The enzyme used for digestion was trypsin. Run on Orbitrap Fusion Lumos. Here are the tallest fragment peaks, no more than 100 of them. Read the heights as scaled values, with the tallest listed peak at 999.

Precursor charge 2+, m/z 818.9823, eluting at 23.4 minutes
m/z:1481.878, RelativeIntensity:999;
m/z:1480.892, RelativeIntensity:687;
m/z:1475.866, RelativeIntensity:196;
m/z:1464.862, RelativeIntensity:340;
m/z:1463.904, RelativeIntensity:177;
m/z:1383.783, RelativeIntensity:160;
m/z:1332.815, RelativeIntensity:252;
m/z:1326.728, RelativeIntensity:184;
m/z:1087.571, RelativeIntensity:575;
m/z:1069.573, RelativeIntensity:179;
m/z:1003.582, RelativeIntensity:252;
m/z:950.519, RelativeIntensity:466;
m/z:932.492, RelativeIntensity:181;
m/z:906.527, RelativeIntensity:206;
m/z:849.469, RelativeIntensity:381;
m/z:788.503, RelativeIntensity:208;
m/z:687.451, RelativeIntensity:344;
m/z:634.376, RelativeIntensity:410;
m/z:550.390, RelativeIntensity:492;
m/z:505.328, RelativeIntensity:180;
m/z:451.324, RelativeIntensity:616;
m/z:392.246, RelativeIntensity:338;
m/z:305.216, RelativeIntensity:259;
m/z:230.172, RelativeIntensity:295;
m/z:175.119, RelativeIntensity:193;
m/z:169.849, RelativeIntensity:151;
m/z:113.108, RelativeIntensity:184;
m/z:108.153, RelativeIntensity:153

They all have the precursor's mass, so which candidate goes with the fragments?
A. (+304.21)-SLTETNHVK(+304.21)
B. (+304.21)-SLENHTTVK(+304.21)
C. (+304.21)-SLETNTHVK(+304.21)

C; (+304.21)-SLETNTHVK(+304.21).

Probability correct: 99%
Assignments: 451.324 y1 | 550.390 y2 | 687.451 y3 | 788.503 y4 | 1003.582 y6 | 392.246 b1 | 505.328 b2 | 634.376 b3 | 849.469 b5 | 950.519 b6 | 1087.571 b7 | 932.492 b6-H2O | 1069.573 b7-H2O | 305.216 whole tag